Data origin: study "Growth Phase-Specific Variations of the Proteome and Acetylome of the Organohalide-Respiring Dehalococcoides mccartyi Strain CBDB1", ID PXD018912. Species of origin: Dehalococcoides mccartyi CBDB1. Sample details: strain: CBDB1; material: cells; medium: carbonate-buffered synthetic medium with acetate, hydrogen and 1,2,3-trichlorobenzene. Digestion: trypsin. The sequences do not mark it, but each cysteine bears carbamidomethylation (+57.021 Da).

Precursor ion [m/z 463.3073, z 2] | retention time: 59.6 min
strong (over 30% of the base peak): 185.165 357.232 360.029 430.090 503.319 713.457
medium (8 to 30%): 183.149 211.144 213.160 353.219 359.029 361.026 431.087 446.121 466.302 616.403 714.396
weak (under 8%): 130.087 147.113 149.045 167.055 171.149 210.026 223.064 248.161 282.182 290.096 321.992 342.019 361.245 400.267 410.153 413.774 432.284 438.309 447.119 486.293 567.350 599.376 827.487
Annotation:
mz,ion
147.11,y1
248.16,y2
361.25,y3
432.28,y4
503.32,y5
616.40,y6
713.46,y7
357.23,y7^2
413.77,y8^2
213.16,b2
130.09,y1-17
486.29,y5-17
599.38,y6-17
185.17,a2
183.15,int(LP-28)
211.14,int(LP)
282.18,int(PIA)
353.22,int(PIAA)
466.30,int(PIAAI)
567.35,int(PIAAIT)
Best match: VLPIAAITK - 99%
Formula: C44H80N10O11; Monoisotopic mass: 924.6008 Da; Share of listed intensity explained: 63%; Bond coverage: 8 of 8; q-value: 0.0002; Protein: Dihydroorotase (pyrC, A0A916KMT4); Residues: 121-129; Species: Dehalococcoides mccartyi